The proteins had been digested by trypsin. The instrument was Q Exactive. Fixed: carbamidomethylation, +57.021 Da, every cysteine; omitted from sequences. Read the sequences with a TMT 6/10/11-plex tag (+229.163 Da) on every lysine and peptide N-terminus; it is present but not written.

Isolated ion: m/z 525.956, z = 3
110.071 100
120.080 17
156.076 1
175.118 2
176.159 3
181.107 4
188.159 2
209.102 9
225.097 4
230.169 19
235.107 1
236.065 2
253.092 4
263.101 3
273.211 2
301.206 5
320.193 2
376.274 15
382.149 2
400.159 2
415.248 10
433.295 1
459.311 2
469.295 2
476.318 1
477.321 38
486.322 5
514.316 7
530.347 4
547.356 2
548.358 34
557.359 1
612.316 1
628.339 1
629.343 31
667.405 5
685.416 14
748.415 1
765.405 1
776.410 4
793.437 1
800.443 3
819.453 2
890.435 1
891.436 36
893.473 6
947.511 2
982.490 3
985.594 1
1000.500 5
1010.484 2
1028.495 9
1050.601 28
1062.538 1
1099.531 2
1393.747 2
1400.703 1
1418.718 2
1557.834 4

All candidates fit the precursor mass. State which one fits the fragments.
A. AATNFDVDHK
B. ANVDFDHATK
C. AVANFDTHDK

ANVDFDHATK (B). A count of matched b and y ions gives 2 for A, 15 for B and 2 for C.

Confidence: 0.99
Peak labels:
376.274,y(1)+
477.321,y(2)+
548.358,y(3)+
685.416,y(4)+
800.443,y(5)+
947.511,y(6)+
1062.538,y(7)+
301.206,b(1)+
415.248,b(2)+
514.316,b(3)+
629.343,b(4)+
776.410,b(5)+
891.436,b(6)+
1028.495,b(7)+
1099.531,b(8)+
459.311,y(2)-H2O+
530.347,y(3)-H2O+
667.405,y(4)-H2O+
612.316,b(4)-NH3+
1010.484,b(7)-H2O+
273.211,a(1)+
486.322,a(3)+
748.415,a(5)+
1000.500,a(7)+
181.107,internal HA-CO
209.102,internal HA
225.097,internal DH-CO
235.107,internal DF-CO
253.092,internal DH
263.101,internal DF
400.159,internal FDH
110.071,imm(H)
120.080,imm(F)
230.169,whole tag